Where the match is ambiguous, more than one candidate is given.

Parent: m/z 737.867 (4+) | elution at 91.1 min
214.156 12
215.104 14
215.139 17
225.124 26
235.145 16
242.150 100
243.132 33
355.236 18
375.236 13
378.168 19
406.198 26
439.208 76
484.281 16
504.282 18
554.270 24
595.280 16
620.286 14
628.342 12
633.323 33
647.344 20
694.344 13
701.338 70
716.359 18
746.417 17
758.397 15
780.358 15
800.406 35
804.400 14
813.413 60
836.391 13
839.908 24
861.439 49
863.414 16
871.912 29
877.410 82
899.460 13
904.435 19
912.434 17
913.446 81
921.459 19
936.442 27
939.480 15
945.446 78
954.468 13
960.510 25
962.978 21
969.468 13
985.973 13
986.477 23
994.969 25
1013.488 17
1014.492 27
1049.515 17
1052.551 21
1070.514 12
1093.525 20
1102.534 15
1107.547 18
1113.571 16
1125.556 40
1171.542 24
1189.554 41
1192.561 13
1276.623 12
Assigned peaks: y3 +TVR = 375.24; y4 +E = 504.28; y5 +E = 633.32; y6 +M(+15.99) = 780.36; y7 +P = 877.41; y7++ = 439.21; y10 +PNT = 1189.55; y10++ = 595.28; y14++ = 836.39; y15++ +A = 871.91; y16++ +F = 945.45; y17++ +V = 994.97; b2 +LQ = 242.15; b3 +L = 355.24; b4 +E = 484.28; b5 +Y = 647.34; b6 +V = 746.42; b7 +D = 861.44; b8 +V = 960.51; y6-CH4SO = 716.36; y7-CH4SO = 813.41; y10-CH4SO = 1125.56; y10-H2O = 1171.54; y14-CH4SO++ = 804.40; y15-CH4SO++ = 839.91; y16-CH4SO++ = 913.45; y16-H2O++ = 936.44; y17-CH4SO++ = 962.98; y17-H2O++ = 985.97; y17-NH3++ = 986.48; y19-NH3++ = 1093.53; b2-NH3 = 225.12; a2 = 214.16; int VD = 215.10; int YVD = 378.17; int LEY = 406.20
Top hit: LQLEYVDVVFANRPDPNTPM(+15.99)EETVR [0.99]
PTMs: oxidation on M20 | Chemical formula: C129H202N34O43S | Backbone bonds with an ion: 16 of 24 | Protein match: Voltage-gated potassium channel subunit beta-2 (KCNAB2, Q13303) | Location: 147-171 | Measured neutral mass: 2947.439 Da | Residues the ladder does not order: L1-Q2, N12-D15, P16-T18, T23-R25

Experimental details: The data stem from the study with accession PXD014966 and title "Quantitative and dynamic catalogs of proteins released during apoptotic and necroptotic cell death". This sample is of Homo sapiens origin. Recorded for this sample: time: 7 h; method: label-free. Protease: trypsin. Fragmentation technique: HCD.